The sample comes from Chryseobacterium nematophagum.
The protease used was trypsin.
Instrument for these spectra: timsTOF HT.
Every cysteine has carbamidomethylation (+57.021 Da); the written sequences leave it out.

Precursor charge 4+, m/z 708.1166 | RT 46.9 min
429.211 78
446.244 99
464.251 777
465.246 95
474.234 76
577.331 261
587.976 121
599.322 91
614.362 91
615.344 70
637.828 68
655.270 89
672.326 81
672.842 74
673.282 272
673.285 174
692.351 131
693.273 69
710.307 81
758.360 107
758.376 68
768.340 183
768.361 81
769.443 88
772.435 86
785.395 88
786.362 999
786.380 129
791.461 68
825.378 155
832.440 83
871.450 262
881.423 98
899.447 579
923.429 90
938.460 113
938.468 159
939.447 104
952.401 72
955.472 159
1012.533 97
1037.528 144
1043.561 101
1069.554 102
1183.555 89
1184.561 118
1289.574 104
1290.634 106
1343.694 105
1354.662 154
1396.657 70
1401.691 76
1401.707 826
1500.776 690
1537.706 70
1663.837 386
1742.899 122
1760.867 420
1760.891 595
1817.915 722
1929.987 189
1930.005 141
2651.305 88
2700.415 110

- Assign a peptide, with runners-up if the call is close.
  NGEKDELILGPYVGAETDHTIIPYGK
Match confidence: 0.99

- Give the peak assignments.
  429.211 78 b4
446.244 99 y4-H2O
464.251 777 y4
465.246 95 ?
474.234 76 ?
577.331 261 y5
587.976 121 ?
599.322 91 ?
614.362 91 ?
615.344 70 ?
637.828 68 ?
655.270 89 b6-H2O
672.326 81 ?
672.842 74 y12^2
673.282 272 b6
673.285 174 ?
692.351 131 y13-H2O^2
693.273 69 ?
710.307 81 ?
758.360 107 ?
758.376 68 ?
768.340 183 ?
768.361 81 b7-H2O
769.443 88 ?
772.435 86 ?
785.395 88 ?
786.362 999 b7
786.380 129 ?
791.461 68 y7
825.378 155 ?
832.440 83 ?
871.450 262 a8
881.423 98 ?
899.447 579 b8
923.429 90 ?
938.460 113 ?
938.468 159 ?
939.447 104 ?
952.401 72 ?
955.472 159 ?
1012.533 97 b9
1037.528 144 ?
1043.561 101 y9
1069.554 102 b10
1183.555 89 ?
1184.561 118 ?
1289.574 104 ?
1290.634 106 ?
1343.694 105 ?
1354.662 154 ?
1396.657 70 ?
1401.691 76 ?
1401.707 826 y13
1500.776 690 y14
1537.706 70 ?
1663.837 386 y15
1742.899 122 y16-H2O
1760.867 420 ?
1760.891 595 y16
1817.915 722 y17
1929.987 189 ?
1930.005 141 ?
2651.305 88 ?
2700.415 110 ?

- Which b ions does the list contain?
  b4, b6, b7, b8, b9 and b10.